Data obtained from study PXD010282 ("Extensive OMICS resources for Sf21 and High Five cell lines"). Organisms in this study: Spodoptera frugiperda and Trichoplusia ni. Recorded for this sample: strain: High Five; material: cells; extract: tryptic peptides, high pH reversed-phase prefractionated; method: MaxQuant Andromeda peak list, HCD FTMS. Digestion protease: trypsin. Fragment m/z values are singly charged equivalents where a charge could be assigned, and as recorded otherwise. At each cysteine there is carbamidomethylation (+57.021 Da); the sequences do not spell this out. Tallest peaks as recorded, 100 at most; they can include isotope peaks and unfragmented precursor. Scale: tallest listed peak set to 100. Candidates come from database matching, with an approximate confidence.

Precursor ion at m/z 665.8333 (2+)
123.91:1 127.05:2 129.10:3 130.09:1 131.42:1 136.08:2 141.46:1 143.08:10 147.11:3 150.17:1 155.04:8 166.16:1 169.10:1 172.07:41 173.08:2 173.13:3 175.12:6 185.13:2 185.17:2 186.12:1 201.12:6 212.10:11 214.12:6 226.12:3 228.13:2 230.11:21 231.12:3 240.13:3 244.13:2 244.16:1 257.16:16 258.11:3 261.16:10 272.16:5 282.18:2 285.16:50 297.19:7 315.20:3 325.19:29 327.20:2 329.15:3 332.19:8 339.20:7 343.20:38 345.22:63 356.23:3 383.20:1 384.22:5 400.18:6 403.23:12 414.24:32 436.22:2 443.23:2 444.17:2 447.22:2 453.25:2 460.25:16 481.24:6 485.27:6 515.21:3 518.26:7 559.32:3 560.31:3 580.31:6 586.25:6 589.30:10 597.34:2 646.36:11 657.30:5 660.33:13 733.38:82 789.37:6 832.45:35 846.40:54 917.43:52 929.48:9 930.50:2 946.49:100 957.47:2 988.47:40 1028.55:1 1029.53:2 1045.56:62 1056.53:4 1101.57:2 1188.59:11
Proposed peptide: [Carbamyl]-VSLAAGEAADAANK (very likely, 90%)
Mods: carbamylation on the N-terminus
Molecular formula: C54H91N17O22
Error: -0.3 ppm
Protein match: Perilipin-4-like isoform X1 (LOC113502218, A0A7E5WFK9)
Protein's organism: Trichoplusia ni
Fragment matches: y1-H2O = 129.10 | y1-NH3 = 130.09 | b1 = 143.08 | y1 = 147.11 | b2-H2O = 212.10 | b2 = 230.11 | b2 isotope = 231.12 | y2-NH3 = 244.13 | int. AGE = 258.11 | y2 = 261.16 | int. SLA = 272.16 | a3 = 315.20 | b3-H2O = 325.19 | int. AAGE = 329.15 | y3 = 332.19 | b3 = 343.20 | y4 = 403.23 | b4 = 414.24 | b5 = 485.27 | y5 = 518.26 | y6 = 589.30 | y7 = 660.33 | y8 = 789.37 | y9 = 846.40 | y10 = 917.43 | y11 = 988.47 | y12 = 1101.57 | y13 = 1188.59